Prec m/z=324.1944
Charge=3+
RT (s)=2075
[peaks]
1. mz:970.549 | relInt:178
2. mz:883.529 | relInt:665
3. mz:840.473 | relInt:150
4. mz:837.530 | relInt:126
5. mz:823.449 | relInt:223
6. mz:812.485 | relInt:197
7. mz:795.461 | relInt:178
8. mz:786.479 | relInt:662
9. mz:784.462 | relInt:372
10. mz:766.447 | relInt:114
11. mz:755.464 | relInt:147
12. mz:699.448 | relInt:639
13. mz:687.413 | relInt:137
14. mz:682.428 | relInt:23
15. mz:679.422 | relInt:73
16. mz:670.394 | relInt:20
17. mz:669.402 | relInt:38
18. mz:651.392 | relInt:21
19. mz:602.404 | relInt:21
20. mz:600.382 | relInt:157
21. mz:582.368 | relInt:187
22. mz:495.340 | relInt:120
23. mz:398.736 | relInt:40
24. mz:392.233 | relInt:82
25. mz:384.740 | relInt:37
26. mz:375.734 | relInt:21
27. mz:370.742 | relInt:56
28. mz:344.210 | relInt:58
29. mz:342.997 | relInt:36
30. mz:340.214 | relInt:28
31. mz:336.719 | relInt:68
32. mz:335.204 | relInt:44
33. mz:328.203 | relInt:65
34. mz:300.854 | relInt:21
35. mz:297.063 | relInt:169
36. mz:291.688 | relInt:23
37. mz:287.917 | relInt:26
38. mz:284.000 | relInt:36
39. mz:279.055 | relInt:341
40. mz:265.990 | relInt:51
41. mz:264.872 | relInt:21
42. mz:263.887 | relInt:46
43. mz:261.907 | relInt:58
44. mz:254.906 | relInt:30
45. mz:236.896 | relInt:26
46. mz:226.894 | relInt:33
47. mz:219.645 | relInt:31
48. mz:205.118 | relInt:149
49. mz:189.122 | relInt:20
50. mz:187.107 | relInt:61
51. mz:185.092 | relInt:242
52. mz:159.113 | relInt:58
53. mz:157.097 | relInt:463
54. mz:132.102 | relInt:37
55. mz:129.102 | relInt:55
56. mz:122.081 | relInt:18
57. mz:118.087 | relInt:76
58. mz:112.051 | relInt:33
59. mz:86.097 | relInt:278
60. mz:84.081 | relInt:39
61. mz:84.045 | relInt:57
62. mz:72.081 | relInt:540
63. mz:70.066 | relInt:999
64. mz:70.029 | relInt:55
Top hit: SPSPRLKSV (confidence 99%)
Formula: C42H75N13O13
Precursor error: +0.7 ppm
Explained intensity: 59%
Protein match: Phospholipase ABHD3 (ABHD3, Q8WU67)
Residues: 326-334
Taxon: Homo sapiens
Order not shown by the fragments: R5-K7
Peak assignments: 118.087 = y1, 205.118 = y2, 602.404 = y5, 699.448 = y6, 786.479 = y7, 883.529 = y8, 185.092 = b2, 766.447 = b7, 187.107 = y2-H2O, 682.428 = y6-NH3, 384.740 = y7-H2O²⁺, 157.097 = a2, 495.340 = int(PRLK), 582.368 = int(PRLKS), 679.422 = int(PSPRLK), 70.066 = imm(P), 72.081 = imm(V), 84.081 = imm(K-NH3), 86.097 = imm(L/I)

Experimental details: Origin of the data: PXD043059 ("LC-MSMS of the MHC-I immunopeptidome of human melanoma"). The sample derives from Homo sapiens. Recorded for this sample: extract: MHC class I immunoprecipitated peptides. Enzyme: none (no digestion step). These spectra were measured on orbitrap.